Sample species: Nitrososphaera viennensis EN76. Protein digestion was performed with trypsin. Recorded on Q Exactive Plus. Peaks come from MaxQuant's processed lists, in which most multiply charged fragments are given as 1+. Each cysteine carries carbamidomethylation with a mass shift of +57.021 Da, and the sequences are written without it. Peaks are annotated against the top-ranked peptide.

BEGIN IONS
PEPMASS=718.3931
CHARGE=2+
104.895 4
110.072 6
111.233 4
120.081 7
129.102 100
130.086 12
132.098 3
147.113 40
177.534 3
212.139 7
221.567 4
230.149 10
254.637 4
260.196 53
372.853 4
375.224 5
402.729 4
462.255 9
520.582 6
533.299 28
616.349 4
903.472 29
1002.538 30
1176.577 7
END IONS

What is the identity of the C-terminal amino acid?
Lysine, K.

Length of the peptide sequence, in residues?
Residue count: 13.

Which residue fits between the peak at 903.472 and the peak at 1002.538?
Delta = 99.066; match: valine (V) (residue mass 99.068).

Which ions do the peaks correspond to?
y1 at 147.11, y2 at 260.20, y3 at 375.22, y4 at 462.26, y8 at 903.47, y9 at 1002.54, y11++ at 616.35, b5 at 533.30, b11 at 1176.58, y1-H2O at 129.10, y1-NH3 at 130.09, int(TK-H2O) at 212.14, int(TK) at 230.15, imm(F) at 120.08

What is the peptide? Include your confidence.
FGTKVQEIASDLK
Assignment confidence: confident, 99%

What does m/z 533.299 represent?
m/z 533.299 corresponds to b5, i.e. the first 5 residues (FGTKV), charge 1+.